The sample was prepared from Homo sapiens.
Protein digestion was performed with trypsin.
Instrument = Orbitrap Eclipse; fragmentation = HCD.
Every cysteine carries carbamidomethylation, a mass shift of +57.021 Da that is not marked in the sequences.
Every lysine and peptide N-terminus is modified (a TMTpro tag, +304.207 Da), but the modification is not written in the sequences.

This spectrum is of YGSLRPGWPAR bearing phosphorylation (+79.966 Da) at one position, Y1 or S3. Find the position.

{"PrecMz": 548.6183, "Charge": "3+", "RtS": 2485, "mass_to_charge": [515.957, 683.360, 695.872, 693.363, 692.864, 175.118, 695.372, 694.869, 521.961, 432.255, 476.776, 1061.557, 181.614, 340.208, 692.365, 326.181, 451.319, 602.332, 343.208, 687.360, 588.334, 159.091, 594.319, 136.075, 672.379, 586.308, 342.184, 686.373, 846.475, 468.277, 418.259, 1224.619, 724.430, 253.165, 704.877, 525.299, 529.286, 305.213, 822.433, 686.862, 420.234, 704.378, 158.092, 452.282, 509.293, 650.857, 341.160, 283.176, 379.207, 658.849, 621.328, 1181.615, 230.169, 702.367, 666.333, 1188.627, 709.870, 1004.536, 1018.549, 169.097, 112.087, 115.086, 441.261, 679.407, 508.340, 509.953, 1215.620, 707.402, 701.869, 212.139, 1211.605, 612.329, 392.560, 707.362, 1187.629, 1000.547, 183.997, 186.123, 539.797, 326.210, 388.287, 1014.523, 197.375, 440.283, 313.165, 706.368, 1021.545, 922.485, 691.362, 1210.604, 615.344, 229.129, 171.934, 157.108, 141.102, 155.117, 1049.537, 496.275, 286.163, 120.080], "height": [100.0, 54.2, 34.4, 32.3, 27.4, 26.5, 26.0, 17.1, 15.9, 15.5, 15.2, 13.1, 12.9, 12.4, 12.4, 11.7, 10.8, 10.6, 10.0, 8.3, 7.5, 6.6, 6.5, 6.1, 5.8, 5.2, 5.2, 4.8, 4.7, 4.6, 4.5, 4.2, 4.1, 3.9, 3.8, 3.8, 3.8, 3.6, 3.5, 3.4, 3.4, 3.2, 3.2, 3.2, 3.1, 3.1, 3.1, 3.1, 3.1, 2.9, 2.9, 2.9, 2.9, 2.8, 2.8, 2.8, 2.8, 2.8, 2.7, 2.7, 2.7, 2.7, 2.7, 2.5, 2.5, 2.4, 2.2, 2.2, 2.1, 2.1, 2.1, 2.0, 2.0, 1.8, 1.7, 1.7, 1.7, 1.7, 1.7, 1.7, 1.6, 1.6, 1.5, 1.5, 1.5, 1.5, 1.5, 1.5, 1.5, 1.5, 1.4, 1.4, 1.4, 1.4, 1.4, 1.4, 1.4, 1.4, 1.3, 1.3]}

The peptide is YGS(+79.97)LRPGWPAR, with the modification on S3. Placement on S3 fits b1 at 468.277 and b2 at 525.299; placement on Y1 does not.

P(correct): 0.99
Fragment assignments: y1 = 175.118, y3 = 343.208, y4 = 529.286, y5 = 586.308, y6 = 683.360, y6²⁺ = 342.184, y7²⁺ = 420.234, y8²⁺ = 476.776, b1 = 468.277, b2 = 525.299, y1-H2O = 157.108, y1-NH3 = 158.092, y2-NH3 = 229.129, y3-NH3 = 326.181, y6-NH3 = 666.333, y7-NH3 = 822.433, y10-H3PO4²⁺ = 539.797, b3-H3PO4 = 594.319, b4-H3PO4 = 707.402, b5-H3PO4²⁺ = 432.255, b7-H3PO4²⁺ = 509.293, b8-H3PO4²⁺ = 602.332, b9-H3PO4²⁺ = 650.857, b10-H3PO4²⁺ = 686.373, a1 = 440.283, prec-H3PO4³⁺ = 515.957, int. PA-CO = 141.102, int. PA = 169.097, int. PGW = 341.160, imm. R-NH3 = 112.087, imm. Y = 136.075, imm. W = 159.091, cleaved tag = 305.213